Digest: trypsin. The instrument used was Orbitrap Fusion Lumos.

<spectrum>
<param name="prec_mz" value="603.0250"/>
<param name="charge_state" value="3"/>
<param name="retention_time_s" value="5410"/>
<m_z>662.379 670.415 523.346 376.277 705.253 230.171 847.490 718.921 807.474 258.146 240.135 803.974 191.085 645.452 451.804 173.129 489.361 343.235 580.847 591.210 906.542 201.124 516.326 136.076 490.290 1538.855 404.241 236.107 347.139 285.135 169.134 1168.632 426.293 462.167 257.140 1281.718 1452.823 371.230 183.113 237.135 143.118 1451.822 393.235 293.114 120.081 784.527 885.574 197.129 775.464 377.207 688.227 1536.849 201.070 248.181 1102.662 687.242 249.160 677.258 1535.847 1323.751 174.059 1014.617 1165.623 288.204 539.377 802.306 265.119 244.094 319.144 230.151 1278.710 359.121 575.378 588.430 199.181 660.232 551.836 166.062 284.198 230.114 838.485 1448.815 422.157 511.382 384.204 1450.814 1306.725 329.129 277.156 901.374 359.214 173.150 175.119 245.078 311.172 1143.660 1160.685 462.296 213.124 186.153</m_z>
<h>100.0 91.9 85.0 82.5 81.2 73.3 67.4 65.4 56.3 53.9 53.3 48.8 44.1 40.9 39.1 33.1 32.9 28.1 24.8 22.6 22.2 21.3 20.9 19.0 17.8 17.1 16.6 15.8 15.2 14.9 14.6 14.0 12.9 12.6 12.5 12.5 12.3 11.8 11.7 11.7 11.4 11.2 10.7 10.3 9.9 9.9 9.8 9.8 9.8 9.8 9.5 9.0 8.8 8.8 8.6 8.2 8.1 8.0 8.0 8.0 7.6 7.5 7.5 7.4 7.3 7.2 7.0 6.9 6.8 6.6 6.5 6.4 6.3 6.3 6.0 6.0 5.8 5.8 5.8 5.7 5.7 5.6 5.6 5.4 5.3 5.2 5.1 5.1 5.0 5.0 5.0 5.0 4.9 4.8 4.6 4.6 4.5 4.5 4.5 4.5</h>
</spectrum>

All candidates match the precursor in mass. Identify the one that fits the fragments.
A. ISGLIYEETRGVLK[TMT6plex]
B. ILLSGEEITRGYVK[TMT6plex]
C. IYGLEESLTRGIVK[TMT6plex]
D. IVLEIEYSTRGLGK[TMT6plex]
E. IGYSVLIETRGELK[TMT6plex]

Option A, ISGLIYEETRGVLK[TMT6plex]. Ion types: b and y; matched: 17 for A, 4 for B, 6 for C, 2 for D and 3 for E.

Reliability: 0.99
Explained peaks: imm(Y) 136.076, a2 173.129, b2-H2O 183.113, b2 201.124, a3 230.151, whole tag 230.171, b3-H2O 240.135, internal-IY-CO 249.160, b3 258.146, internal-YE-CO 265.119, internal-IY 277.156, internal-GLI 284.198, internal-YE 293.114, a4 343.235, b4 371.230, y1 376.277, internal-YEE 422.157, y6 2+ 451.804, y2 489.361, y7 2+ 516.326, y8 2+ 580.847, y3 588.430, y4 645.452, y9 2+ 662.379, y10 2+ 718.921, y11 2+ 775.464, y5-NH3 784.527, y12 2+ 803.974, y13-H2O 2+ 838.485, y13 2+ 847.490, y6-NH3 885.574, y7-NH3 1014.617, y8-NH3 1143.660, y8 1160.685, y9-NH3 1306.725, y9 1323.751